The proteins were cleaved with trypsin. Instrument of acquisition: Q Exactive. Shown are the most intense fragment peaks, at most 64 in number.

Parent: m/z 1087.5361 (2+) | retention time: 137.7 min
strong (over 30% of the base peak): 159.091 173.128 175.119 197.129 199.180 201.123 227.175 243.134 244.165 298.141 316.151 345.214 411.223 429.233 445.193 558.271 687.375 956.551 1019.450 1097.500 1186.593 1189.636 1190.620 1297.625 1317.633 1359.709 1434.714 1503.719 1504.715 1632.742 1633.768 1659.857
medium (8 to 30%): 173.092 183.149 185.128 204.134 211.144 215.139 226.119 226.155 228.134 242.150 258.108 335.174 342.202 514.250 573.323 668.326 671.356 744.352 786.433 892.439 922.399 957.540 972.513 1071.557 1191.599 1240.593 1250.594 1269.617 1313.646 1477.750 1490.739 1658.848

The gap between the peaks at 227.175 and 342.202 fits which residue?
For a gap of 115.027, the match is aspartate (D), with residue mass 115.027.

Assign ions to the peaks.
y2+ 244.165, y3+ 345.214, y5+ 573.323, y7+ 786.433, y10+ 1071.557, y11+ 1186.593, y12+ 1317.633, y13+ 1503.719, y14+ 1632.742, b2+ 227.175, b3+ 342.202, b4+ 429.233, b6+ 671.356, y2-H2O+ 226.155, b4-H2O+ 411.223, a2+ 199.180, internal IDS-H2O 298.141, internal IDS 316.151, internal DSLE 445.193, W immonium 159.091, y13+ isotope 1504.715

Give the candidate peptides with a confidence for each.
LIDSLEWMDDGLVNDITPK
Estimated probability: 99%

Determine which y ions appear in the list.
y2, y3, y5, y7, y10, y11, y12, y13 and y14.

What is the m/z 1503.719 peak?
The peak at m/z 1503.719 is y13+: the last 13 residues (WMDDGLVNDITPK), charge 1+.